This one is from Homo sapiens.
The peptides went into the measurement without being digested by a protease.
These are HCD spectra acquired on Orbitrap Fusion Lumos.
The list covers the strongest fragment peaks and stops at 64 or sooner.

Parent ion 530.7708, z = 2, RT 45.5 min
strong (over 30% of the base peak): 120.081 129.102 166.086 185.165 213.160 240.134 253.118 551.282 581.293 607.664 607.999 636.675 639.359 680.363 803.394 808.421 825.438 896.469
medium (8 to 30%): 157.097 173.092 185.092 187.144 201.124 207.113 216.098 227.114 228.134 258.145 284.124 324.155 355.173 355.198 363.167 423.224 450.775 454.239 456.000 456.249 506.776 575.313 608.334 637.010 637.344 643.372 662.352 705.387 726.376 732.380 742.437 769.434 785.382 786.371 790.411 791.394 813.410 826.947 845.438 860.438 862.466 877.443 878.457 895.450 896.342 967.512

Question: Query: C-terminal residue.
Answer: Phenylalanine, symbol F.

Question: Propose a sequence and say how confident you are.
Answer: KEPPEVQSF
Confidence in the match: 0.99
Next best: n/a

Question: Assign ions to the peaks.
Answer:
- y1, 166.086
- y2, 253.118
- b7, 808.421
- b6, 680.363
- b5, 581.293
- y7, 803.394
- Imm-F, 120.081
- b2-H2O, 240.134
- internal-PPEVQ, 551.282
- b8, 895.450
- internal-PPEV, 423.224
- b7-NH3, 791.394
- internal-EPP, 324.155
- y3-H2O, 363.167
- y7-H2O, 785.382
- internal-VQ, 228.134
- b2, 258.145
- internal-QS, 216.098
- b3, 355.198
- b7-H2O, 790.411
- y7-NH3, 786.371
- b8-H2O, 877.443
- b6-H2O, 662.352

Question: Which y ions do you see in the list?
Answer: y1, y2 and y7.

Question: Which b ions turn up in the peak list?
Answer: b2, b3, b5, b6, b7 and b8.

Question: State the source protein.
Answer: Protein KIBRA (WWC1, Q8IX03), residues 1083 to 1091.

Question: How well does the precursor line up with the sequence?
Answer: Taking 530.7691 as the calculated m/z, the error equals +3.2 ppm.